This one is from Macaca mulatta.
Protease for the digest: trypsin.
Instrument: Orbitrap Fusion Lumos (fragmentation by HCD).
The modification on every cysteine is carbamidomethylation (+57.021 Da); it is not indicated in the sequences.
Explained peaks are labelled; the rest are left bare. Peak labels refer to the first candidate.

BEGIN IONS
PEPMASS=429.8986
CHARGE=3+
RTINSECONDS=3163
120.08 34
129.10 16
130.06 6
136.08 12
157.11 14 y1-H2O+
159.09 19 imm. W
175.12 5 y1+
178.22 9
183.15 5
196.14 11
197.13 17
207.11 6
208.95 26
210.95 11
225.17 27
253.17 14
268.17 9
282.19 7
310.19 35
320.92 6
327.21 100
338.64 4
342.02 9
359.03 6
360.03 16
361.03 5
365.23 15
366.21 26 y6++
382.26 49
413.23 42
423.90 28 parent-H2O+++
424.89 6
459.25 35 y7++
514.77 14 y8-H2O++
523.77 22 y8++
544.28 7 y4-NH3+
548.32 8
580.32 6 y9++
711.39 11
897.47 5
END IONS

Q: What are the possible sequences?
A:
  QLEWGLERTR	99%

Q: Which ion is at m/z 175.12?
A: m/z 175.12 is labelled y1+, which refers to the last residue (R), charge 1+.

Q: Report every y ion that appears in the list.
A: y1, y6, y7, y8 and y9.

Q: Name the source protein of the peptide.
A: Complement component C6 (C6, F7HG52), residues 870 to 879; the same sequence is also encoded elsewhere (other genes: 1).